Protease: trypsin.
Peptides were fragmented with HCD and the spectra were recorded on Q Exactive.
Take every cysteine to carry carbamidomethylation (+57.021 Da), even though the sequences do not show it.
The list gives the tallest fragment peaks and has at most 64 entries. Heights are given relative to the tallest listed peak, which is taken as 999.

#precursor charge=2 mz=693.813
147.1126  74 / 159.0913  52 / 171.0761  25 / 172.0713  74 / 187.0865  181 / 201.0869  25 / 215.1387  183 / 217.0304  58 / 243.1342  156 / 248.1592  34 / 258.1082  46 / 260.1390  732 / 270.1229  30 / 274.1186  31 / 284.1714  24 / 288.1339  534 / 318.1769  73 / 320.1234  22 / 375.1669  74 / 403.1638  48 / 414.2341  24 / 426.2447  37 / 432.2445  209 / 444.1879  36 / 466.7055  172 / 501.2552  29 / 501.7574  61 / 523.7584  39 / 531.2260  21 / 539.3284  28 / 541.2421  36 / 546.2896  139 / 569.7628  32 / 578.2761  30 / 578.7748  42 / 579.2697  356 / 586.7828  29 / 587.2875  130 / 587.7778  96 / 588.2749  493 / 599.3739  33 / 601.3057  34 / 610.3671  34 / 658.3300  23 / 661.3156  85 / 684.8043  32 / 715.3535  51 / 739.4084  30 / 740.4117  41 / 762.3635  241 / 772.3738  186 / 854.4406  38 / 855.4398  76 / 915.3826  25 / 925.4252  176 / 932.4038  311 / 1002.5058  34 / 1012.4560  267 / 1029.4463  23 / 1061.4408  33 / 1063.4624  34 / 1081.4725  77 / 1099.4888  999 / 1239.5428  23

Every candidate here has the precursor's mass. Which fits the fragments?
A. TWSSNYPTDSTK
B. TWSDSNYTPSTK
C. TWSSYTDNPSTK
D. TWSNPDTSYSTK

C, TWSSYTDNPSTK. Counting the matched b and y ions gives 7 for A, 7 for B, 11 for C and 6 for D.

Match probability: 99%
Fragment ions: 147.1126 -> y1 | 159.0913 -> imm(W) | 248.1592 -> y2 | 260.1390 -> a2 | 270.1229 -> b2-H2O | 274.1186 -> int(WS) | 288.1339 -> b2 | 375.1669 -> b3 | 414.2341 -> y4-H2O | 432.2445 -> y4 | 444.1879 -> b4-H2O | 541.2421 -> y10-H2O^2+ | 546.2896 -> y5 | 661.3156 -> y6 | 684.8043 -> p-H2O^2+ | 762.3635 -> y7 | 925.4252 -> y8 | 1012.4560 -> y9 | 1081.4725 -> y10-H2O | 1099.4888 -> y10